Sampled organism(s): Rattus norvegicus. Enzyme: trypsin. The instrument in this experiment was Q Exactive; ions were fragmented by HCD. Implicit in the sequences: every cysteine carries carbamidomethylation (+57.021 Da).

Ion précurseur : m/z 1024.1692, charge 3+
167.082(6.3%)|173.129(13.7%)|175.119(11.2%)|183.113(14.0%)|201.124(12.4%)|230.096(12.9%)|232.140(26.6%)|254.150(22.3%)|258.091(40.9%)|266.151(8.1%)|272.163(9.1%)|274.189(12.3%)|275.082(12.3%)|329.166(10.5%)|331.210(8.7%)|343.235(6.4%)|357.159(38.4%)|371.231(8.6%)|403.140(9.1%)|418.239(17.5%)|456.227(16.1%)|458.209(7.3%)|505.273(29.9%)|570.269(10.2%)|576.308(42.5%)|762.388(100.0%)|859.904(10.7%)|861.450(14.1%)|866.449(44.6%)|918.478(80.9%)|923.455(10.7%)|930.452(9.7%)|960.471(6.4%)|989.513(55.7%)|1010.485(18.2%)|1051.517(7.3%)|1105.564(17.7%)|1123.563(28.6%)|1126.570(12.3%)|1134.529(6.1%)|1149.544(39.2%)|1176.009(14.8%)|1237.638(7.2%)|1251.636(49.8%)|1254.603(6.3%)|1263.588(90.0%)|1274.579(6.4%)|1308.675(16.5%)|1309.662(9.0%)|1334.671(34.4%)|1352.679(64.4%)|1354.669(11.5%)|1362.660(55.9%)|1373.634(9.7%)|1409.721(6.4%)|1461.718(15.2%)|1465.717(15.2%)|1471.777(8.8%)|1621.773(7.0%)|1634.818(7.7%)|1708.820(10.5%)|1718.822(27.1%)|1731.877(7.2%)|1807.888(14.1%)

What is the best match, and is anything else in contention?
VTAVETQHGSIQTPCVVNCAGVWASSVGR
Assignment confidence: 0.99

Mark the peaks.
173.129 -> a2, 175.119 -> y1, 183.113 -> b2-H2O, 201.124 -> b2, 230.096 -> PC-CO internal, 232.140 -> y2, 254.150 -> b3-H2O, 258.091 -> PC internal, 272.163 -> b3, 275.082 -> NC internal, 331.210 -> y3, 343.235 -> a4, 357.159 -> PCV internal, 371.231 -> b4, 403.140 -> NCAG internal, 418.239 -> y4, 456.227 -> PCVV internal, 458.209 -> TPCV internal, 505.273 -> y5, 570.269 -> PCVVN internal, 576.308 -> y6, 762.388 -> y7, 859.904 -> y16++, 861.450 -> y8, 866.449 -> b8, 918.478 -> y9, 923.455 -> b9, 989.513 -> y10, 1010.485 -> b10, 1105.564 -> b11-H2O, 1123.563 -> b11, 1149.544 -> y11, 1251.636 -> b12, 1263.588 -> y12, 1334.671 -> b13-H2O, 1352.679 -> b13, 1362.660 -> y13, 1461.718 -> y14, 1621.773 -> y15, 1708.820 -> b16, 1718.822 -> y16, 1807.888 -> b17

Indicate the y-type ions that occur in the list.
y1, y2, y3, y4, y5, y6, y7, y8, y9, y10, y11, y12, y13, y14, y15 and y16.

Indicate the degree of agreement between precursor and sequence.
A theoretical m/z of 1024.1660 puts the error at +3.2 ppm.

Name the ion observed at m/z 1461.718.
The peak at m/z 1461.718 is y14: the last 14 residues (VVNCAGVWASSVGR), charge 1+.

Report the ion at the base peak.
m/z 762.388 is identified as y7, representing the last 7 residues (WASSVGR), charge 1+.